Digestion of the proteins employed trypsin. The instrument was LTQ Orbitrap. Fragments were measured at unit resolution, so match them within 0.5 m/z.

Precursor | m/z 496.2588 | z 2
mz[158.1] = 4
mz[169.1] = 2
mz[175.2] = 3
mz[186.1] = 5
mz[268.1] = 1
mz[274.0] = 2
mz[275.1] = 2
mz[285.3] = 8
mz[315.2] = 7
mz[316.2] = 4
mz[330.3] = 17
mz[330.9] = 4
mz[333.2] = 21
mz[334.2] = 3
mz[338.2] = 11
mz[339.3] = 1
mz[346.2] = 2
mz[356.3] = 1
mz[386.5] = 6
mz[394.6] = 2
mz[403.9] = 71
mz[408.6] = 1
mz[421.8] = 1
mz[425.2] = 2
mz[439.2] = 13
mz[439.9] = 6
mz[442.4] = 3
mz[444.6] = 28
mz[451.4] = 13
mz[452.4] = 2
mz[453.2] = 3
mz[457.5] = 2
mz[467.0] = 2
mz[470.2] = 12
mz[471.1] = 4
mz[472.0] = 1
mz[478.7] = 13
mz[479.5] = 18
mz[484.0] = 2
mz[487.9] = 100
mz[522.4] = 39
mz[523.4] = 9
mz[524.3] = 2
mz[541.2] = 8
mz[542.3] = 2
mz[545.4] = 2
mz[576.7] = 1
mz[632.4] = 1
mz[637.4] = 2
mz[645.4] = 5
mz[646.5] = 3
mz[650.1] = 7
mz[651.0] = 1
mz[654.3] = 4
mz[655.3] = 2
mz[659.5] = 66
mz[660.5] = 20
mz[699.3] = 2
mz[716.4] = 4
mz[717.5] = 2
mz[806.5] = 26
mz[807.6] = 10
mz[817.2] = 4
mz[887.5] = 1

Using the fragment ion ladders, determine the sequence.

Precursor record: m/z 496.2588 | charge 2+ | neutral mass 990.503 Da.

Start at 19.018 (water plus a proton) and follow the y series from the C-terminus:
y1 175.2: +156.2 = R
y2 338.2: +163.0 = Y
y3 451.4: +113.2 = L/I
y4 522.4: +71.0 = A
y5 659.5: +137.1 = H
y6 806.5: +147.0 = F
The gap from the last y ion to the whole peptide (MH+) is 185.0, which corresponds to possibly A + N, or G + K/Q (order not shown)

Reading from the N-terminal end, the b series starts at a proton (1.007):
b2 186.1: +185.1 = possibly A + N, or G + K/Q (order not shown)
b3 333.2: +147.1 = F
b4 470.2: +137.0 = H
b5 541.2: +71.0 = A
b6 654.3: +113.1 = L/I
The gap from the last b ion to the whole peptide (MH+, less water) is 319.2, which corresponds to possibly R + Y (order not shown)

That gives <185.1>FHALYR; these steps do not settle the rest. I and L are not distinguished.

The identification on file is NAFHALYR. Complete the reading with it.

NA weighs 185.080, for the gap of 185.1.
Calculated mass 990.504 Da; observed 990.503 Da.

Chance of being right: 99%
Annotation:
b2-NH3	169.1
y1	175.2
b2	186.1
b3-H2O	315.2
y5^2+	330.3
b3	333.2
y2	338.2
y6^2+	403.9
y7^2+	439.2
y3	451.4
y3 13C	452.4
b4-NH3	453.2
b4	470.2
b4 13C	471.1
y4	522.4
y4 13C	523.4
b5	541.2
b5 13C	542.3
b6	654.3
b6 13C	655.3
y5	659.5
y5 13C	660.5
y6	806.5
y6 13C	807.6